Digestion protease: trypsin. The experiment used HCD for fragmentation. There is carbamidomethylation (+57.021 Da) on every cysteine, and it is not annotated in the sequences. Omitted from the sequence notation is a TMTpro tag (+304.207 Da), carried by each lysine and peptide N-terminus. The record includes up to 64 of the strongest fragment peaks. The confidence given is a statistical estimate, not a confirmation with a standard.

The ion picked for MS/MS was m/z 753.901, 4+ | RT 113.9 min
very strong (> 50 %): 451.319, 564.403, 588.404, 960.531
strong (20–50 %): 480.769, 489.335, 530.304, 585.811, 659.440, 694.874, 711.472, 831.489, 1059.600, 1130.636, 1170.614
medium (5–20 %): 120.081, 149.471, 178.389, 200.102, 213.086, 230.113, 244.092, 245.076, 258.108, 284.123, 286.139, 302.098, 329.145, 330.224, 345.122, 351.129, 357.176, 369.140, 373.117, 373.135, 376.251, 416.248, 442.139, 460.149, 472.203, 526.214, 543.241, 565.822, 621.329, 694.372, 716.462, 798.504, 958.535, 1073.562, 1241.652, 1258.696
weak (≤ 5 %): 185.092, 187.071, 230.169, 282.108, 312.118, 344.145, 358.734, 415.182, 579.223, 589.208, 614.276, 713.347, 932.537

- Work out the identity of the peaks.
  y1: 451.319
y2: 564.403
y3: 711.472
y4: 798.504
y5: 958.535
y6: 1073.562
y7: 1170.614
y7 2+: 585.811
y8: 1241.652
y8 2+: 621.329
b1: 376.251
b2: 489.335
b3: 588.404
b4: 659.440
b5: 716.462
b6: 831.489
b7: 960.531
b8: 1059.600
b9: 1130.636
b10: 1258.696
a7: 932.537
internal-PD-CO: 185.092
internal-DA: 187.071
internal-AQ: 200.102
internal-PD: 213.086
internal-QE-CO: 230.113
internal-AGD: 244.092
internal-DE: 245.076
internal-QE: 258.108
internal-APD: 284.123
internal-VDA: 286.139
internal-GDE: 302.098
internal-AQE: 329.145
internal-DEV: 344.145
internal-QEV: 357.176
internal-PDC: 373.117
internal-AGDE: 373.135
internal-DEVA: 415.182
internal-PDCS: 460.149
internal-QEVD: 472.203
imm F: 120.081

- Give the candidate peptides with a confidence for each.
  AIVAGDEVAQEVDAVAPDCSFLK
Estimated probability: 99%

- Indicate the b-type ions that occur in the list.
  b1, b2, b3, b4, b5, b6, b7, b8, b9 and b10.

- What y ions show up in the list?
  y1, y2, y3, y4, y5, y6, y7 and y8.

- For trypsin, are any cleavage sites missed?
  None were missed.